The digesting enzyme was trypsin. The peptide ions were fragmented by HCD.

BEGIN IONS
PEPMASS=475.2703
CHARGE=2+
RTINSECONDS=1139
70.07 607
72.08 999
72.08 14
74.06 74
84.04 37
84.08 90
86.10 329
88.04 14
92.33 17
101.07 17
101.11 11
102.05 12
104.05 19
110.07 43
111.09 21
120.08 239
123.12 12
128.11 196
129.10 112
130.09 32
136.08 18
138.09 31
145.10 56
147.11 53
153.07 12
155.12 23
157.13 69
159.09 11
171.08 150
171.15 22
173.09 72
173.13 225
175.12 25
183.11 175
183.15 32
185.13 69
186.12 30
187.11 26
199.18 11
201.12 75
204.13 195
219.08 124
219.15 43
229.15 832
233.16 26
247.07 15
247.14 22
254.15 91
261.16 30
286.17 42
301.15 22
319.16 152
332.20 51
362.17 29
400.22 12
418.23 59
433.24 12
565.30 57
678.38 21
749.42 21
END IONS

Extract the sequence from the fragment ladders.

The 2+ precursor at m/z 475.2703 corresponds to a neutral mass of 948.526 Da.

y series, C-terminal residue first, counted from water plus a proton (19.018):
y1 147.11: +128.09 = K
y2 204.13: +57.02 = G
y3 319.16: +115.03 = D
y4 418.23: +99.07 = V
y5 565.30: +147.07 = F
y6 678.38: +113.08 = L/I
y7 749.42: +71.04 = A
Beyond the last y ion, up to the whole peptide (MH+): 200.11 = possibly L/I + S, or T + V

These steps get as far as [200.11]ALFVDGK, leaving the gaps open. Any L could be I.

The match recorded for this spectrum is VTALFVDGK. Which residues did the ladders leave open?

- VT: calculated 200.116, observed 200.11
The whole peptide comes to 948.528 Da, against 948.526 measured.

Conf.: firm
Interpreted peaks:
mz,ion
72.08,V immonium
86.10,L/I immonium
120.08,F immonium
173.13,a2
204.13,y2
183.11,b2-H2O
319.16,y3
129.10,y1-H2O
254.15,b3-H2O
84.08,K-NH3 immonium
201.12,b2
74.06,T immonium
173.09,internal TA
185.13,internal AL
157.13,internal AL-CO
418.23,y4
565.30,y5
145.10,internal TA-CO
147.11,y1
332.20,internal ALF
219.15,internal FV-CO
286.17,internal TAL
130.09,y1-NH3
261.16,internal LF
186.12,y2-H2O
362.17,internal FVD
187.11,y2-NH3
233.16,internal LF-CO
301.15,y3-H2O
247.14,internal FV
678.38,y6
749.42,y7
88.04,D immonium
400.22,y4-H2O
433.24,internal TALF
101.11,K immonium